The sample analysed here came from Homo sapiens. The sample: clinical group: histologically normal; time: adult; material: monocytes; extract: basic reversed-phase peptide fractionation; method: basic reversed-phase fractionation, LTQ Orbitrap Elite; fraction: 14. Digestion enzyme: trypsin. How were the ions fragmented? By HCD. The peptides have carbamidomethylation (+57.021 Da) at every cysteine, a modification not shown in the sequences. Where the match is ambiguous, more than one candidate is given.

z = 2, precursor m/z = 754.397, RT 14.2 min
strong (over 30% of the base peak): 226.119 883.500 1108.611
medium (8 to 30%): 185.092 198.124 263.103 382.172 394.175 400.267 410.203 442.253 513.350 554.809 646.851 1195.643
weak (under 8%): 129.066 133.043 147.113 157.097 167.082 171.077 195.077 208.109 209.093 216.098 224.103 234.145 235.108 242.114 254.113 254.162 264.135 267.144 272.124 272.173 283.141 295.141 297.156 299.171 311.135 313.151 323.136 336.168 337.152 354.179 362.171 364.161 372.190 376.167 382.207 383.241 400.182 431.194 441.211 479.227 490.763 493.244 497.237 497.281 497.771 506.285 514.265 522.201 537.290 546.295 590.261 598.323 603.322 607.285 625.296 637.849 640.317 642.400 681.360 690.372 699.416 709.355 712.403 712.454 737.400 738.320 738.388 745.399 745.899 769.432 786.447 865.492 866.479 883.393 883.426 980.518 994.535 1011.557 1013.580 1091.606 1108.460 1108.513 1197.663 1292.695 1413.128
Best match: AGSPSPQPSGELPRK - 99%
PTMs: none
Formula: C64H106N20O22
Share of listed intensity explained: 77%
Bond coverage: 12 of 14
Observed mass: 1506.779 Da
Fragment ions:
129.07 → b(2)
147.11 → y(1)
157.10 → int. SP-CO
167.08 → int. SP-H2O
185.09 → int. SP
198.12 → int. PQ-CO
216.10 → b(3)
224.10 → int. GSP-H2O
226.12 → int. PQ
242.11 → int. GSP
254.11 → int. SPS-H2O
254.16 → int. PR
272.12 → int. SPS
295.14 → b(4)-H2O
313.15 → b(4)
372.19 → a(5)
382.17 → b(5)-H2O
383.24 → y(3)-NH3
400.18 → b(5)
400.27 → y(3)
410.20 → int. PSPQ
442.25 → y(8) 2+
479.23 → b(6)-H2O
497.24 → b(6)
497.28 → y(9)-H2O 2+
497.77 → y(9)-NH3 2+
506.29 → y(9) 2+
513.35 → y(4)
546.30 → y(10)-NH3 2+
554.81 → y(10) 2+
598.32 → y(11) 2+
607.29 → b(7)-H2O
625.30 → b(7)
637.85 → y(12)-H2O 2+
642.40 → y(5)
646.85 → y(12) 2+
681.36 → y(13)-H2O 2+
690.37 → y(13) 2+
699.42 → y(6)
786.45 → y(7)
865.49 → y(8)-H2O
866.48 → y(8)-NH3
883.50 → y(8)
994.54 → y(9)-NH3
1011.56 → y(9)
1108.61 → y(10)
1195.64 → y(11)
1292.70 → y(12)